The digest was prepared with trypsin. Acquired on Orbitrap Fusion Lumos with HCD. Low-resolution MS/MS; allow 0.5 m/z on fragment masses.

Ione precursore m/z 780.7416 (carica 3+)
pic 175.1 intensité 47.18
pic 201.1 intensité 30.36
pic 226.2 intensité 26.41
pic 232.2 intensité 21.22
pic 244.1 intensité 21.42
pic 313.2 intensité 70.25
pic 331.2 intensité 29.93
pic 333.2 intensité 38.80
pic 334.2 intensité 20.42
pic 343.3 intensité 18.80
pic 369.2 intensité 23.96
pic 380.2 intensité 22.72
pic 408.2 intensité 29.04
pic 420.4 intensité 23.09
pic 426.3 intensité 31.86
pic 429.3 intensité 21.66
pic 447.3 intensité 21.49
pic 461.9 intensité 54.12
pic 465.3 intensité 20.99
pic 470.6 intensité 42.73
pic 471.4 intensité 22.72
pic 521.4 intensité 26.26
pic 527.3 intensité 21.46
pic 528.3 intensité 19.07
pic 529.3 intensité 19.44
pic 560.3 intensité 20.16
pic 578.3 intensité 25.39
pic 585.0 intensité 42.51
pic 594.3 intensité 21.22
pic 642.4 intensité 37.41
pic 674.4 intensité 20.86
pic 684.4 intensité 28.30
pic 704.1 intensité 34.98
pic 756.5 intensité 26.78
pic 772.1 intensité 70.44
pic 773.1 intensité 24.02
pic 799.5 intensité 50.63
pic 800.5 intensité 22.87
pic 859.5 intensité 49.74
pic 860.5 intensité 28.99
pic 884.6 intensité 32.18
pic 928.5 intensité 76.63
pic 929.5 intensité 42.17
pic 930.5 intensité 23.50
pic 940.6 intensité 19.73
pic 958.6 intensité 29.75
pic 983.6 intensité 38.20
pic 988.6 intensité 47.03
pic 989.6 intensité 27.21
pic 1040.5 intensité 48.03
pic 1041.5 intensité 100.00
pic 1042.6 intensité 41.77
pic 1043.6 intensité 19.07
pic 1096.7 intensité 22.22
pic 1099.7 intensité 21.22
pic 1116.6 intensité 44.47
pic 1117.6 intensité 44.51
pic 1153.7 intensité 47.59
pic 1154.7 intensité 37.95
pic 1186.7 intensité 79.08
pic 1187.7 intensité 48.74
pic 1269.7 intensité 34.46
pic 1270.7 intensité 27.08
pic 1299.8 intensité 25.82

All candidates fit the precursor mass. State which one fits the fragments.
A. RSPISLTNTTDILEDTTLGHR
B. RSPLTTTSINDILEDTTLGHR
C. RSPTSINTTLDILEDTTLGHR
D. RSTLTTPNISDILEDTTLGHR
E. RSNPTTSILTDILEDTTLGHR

C

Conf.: 0.99
Fragment ions:
  175.1 y_1
  369.2 y_3
  684.4 y_6
  799.5 y_7
  928.5 y_8
  1041.5 y_9
  521.4 y_9²⁺
  1269.7 y_11
  461.9 y_12³⁺
  244.1 b_2
  529.3 b_5
  642.4 b_6
  756.5 b_7
  429.3 b_8²⁺
  958.6 b_9
  1186.7 b_11
  594.3 b_11²⁺
  1299.8 b_12
  226.2 b_2-H2O
  940.6 b_9-H2O
  527.3 b_10-H2O²⁺
  585.0 b_11-H2O²⁺
  800.5 y_7+i
  929.5 y_8+i
  1042.6 y_9+i
  1187.7 b_11+i
  1270.7 y_11+i